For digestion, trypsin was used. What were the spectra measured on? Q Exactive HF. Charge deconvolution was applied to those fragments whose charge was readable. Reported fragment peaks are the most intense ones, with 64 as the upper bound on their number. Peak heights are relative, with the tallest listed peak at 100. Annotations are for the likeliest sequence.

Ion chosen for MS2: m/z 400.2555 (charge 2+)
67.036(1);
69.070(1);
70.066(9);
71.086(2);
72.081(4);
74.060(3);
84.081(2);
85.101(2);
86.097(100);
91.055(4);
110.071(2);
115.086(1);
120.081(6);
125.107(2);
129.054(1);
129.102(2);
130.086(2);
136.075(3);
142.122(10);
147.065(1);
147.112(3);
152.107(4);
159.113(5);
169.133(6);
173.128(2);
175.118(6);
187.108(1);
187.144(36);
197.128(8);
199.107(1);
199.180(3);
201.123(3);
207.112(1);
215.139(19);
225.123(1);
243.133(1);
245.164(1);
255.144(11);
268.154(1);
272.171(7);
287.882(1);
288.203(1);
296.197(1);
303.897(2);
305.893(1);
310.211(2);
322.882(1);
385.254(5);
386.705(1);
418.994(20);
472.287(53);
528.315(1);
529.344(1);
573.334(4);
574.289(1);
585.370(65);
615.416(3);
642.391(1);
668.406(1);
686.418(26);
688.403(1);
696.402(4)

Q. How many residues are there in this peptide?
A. It has 7 residues.

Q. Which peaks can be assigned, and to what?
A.
86.097 imm L/I
585.370 y5
472.287 y4
187.144 a2
686.418 y6
215.139 b2
255.144 y2-NH3
70.066 imm P
197.128 b2-H2O
272.171 y2
175.118 y1
385.254 y3
201.123 internal IS
74.060 imm T
310.211 b3-H2O
173.128 internal IS-CO
668.406 y6-H2O

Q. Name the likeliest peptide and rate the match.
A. LTISLPR
Confidence in the match: 99%